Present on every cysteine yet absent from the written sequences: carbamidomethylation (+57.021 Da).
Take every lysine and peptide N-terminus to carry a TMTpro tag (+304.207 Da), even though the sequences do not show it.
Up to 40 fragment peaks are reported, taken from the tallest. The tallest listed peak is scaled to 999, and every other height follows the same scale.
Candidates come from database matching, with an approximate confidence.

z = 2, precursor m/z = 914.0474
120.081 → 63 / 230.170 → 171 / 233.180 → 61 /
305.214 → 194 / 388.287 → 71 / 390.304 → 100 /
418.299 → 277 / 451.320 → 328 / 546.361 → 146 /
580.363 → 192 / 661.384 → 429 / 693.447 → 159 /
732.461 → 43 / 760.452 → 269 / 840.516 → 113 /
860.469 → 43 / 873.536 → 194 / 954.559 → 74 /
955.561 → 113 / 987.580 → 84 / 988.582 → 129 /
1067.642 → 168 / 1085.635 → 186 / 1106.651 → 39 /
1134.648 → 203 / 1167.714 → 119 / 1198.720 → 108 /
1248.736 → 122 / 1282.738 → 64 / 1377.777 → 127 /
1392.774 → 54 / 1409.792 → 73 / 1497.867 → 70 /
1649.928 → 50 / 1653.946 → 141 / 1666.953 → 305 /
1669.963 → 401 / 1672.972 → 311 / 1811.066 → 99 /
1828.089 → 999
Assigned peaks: y1 +K (451.320); y2 +E (580.363); y3 +L (693.447); y4 +F (840.516); y5 +N (954.559); y6 +L (1067.642); y9 +QDV (1409.792); b1 +L (418.299); b2 +Q (546.361); b3 +D (661.384); b4 +V (760.452); b5 +L (873.536); b6 +N (987.580); b7 +F (1134.648); y9-NH3 (1392.774); a1 (390.304); a4 (732.461); a7 (1106.651); imm(F) (120.081); whole tag (305.214)
Proposed sequence: LQDVLNFLEK (confidence 0.99)
Mods: only the fixed ones; Mass error: +0.2 ppm; Explained intensity: 46%; Bond coverage: 9 of 9; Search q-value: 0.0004; Organism: Python bivittatus; Observed mass: 1826.080 Da; Residues the ladder does not order: none

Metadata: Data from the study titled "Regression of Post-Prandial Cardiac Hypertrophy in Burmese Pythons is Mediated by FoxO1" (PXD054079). This one is from Python bivittatus. Sample details: material: heart ventricle tissue; mixed: pooled feeding timepoints (TMT multiplex). Proteins were subjected to digestion with trypsin. Measured on Q Exactive HF-X. Where isotope peaks gave a fragment's charge, it was converted to its singly charged m/z.